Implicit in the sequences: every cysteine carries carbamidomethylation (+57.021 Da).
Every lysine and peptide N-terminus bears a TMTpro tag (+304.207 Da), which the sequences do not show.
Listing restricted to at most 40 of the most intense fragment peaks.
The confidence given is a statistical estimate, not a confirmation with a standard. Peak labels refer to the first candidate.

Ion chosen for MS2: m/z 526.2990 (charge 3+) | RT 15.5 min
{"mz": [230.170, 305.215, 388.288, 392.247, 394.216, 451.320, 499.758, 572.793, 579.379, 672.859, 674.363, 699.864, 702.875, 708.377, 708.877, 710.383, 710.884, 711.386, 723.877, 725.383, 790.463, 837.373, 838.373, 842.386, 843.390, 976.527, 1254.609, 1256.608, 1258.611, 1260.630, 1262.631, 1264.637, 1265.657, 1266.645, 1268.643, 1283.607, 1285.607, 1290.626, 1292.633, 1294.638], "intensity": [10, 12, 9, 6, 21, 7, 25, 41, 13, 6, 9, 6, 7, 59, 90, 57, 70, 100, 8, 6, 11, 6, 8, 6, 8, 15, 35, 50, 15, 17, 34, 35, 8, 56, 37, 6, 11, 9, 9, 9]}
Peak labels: 305.22 tag ion; 392.25 b1; 394.22 y4^2; 451.32 y1; 579.38 y2; 790.46 b5
Best candidate: SVLGEADQK + a sodium ion in place of a proton (+21.982 Da) (site open)
Estimated confidence: 0.40
Precursor neutral mass: 1575.875 Da

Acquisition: Source organism: Mus musculus. Recorded for this sample: multiplex: pooled TMTpro-16plex channels of mixed experimental conditions. Proteolysis was carried out with trypsin. Spectra were acquired by HCD fragmentation; the instrument was Orbitrap Eclipse.